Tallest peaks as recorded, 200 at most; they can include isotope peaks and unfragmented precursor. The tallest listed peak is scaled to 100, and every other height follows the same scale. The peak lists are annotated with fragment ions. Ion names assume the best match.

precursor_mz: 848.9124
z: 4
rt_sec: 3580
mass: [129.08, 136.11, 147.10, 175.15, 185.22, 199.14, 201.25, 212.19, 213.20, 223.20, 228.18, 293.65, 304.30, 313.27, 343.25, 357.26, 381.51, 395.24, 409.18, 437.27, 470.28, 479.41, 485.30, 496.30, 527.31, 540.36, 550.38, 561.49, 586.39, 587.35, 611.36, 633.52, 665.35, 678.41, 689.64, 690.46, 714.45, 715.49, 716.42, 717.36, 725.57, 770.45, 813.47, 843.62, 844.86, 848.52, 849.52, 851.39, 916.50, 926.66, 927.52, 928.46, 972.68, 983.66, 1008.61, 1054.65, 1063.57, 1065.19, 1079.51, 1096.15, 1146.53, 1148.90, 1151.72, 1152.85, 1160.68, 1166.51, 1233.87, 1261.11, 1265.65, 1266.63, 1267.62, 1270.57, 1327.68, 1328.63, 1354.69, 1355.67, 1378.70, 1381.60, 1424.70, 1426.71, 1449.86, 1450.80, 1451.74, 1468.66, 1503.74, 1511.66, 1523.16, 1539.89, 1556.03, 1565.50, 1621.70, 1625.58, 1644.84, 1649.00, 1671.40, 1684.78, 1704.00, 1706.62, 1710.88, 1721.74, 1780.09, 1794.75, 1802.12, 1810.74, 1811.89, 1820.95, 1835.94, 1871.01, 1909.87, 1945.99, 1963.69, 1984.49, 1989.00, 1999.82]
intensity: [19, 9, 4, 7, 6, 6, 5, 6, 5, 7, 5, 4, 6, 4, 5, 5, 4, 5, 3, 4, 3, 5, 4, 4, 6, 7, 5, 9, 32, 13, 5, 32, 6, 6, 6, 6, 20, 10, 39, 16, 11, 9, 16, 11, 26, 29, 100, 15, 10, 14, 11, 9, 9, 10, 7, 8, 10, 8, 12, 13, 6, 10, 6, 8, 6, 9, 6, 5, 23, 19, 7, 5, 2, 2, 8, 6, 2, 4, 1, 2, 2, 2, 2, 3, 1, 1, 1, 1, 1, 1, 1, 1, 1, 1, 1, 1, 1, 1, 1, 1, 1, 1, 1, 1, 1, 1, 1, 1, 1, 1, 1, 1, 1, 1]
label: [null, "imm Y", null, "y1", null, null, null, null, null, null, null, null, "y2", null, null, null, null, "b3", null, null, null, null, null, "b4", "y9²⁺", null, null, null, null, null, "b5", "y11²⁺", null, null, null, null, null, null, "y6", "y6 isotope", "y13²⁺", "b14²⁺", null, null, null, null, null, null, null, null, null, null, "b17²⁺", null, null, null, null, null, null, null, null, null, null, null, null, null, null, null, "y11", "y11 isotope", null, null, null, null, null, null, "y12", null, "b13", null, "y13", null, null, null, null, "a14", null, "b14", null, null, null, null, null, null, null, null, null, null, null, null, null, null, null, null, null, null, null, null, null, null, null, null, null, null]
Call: EQHTDGTLKEVGEDYQIAIPDSHLPVSEER, good, 90%
Calculated mass: 3391.6168 Da
Cleavages seen: 12 of 29
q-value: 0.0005
Protein: Rho guanine nucleotide exchange factor 12 (ARHGEF12, Q9NZN5)
Position in protein: 1218-1247
Taxon: Homo sapiens
Measured neutral mass: 3391.620 Da
Order not fixed by the main ion series: E1-H3, G6-E13, Y15-I17, P20-D21, S22-L24, P25-E28

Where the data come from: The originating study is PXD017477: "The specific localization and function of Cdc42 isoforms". The sample is from Homo sapiens. The sample: strain: HEK; material: cell lysate; extract: GFP-Trap immunoprecipitation, on-bead trypsin/LysC digest; time: 2 days after transfection. The enzyme used for digestion was trypsin. Fragmentation: HCD; instrument: Orbitrap Fusion. MS2 resolution: low (0.5 m/z tolerance).